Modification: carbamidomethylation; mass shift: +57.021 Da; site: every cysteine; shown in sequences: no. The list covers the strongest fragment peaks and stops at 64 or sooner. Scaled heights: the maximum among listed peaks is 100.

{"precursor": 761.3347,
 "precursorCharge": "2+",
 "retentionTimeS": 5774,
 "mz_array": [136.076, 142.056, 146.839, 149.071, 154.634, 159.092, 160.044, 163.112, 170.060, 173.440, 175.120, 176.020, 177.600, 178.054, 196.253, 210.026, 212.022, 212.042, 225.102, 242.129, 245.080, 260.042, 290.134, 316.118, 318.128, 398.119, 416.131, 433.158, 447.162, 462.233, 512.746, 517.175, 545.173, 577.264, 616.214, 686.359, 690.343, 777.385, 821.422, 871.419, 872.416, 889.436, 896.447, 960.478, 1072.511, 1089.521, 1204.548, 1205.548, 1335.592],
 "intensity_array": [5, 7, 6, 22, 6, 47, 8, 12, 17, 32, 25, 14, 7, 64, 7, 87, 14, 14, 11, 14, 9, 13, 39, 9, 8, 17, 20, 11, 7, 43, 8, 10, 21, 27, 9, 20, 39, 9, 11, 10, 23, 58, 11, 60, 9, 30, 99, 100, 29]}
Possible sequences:
- WMDEAQALDTADR, 99%
Chemical formula: C63H96N18O24S
Calculated mass: 1520.6566 Da
Precursor error: -1.1 ppm
Cleavages seen: 9 of 12
Species: Homo sapiens
Residues whose order the peaks leave open: Q6-A7, T10-D12
Marked peaks: 1205.548 [y11 isotope], 1204.548 [y11], 960.478 [y9], 889.436 [y8], 159.092 [imm(W)], 462.233 [y4], 690.343 [y6], 290.134 [a2], 1089.521 [y10], 1335.592 [y12], 577.264 [y5], 175.120 [y1], 872.416 [y8-NH3], 433.158 [b3], 316.118 [internal-DEA], 318.128 [b2]

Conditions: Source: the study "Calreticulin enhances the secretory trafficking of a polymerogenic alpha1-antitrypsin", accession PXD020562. Sample from Homo sapiens. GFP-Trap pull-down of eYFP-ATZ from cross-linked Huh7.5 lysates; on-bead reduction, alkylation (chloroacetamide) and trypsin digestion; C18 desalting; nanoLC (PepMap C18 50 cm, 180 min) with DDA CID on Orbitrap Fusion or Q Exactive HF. Conditions of this sample: strain: Huh7.5; material: hepatoma cells; treatment: transfected with eYFP-ATZ; extract: GFP-Trap pull-down of eYFP-ATZ. The protease used was trypsin. For these spectra the fragmentation method was HCD.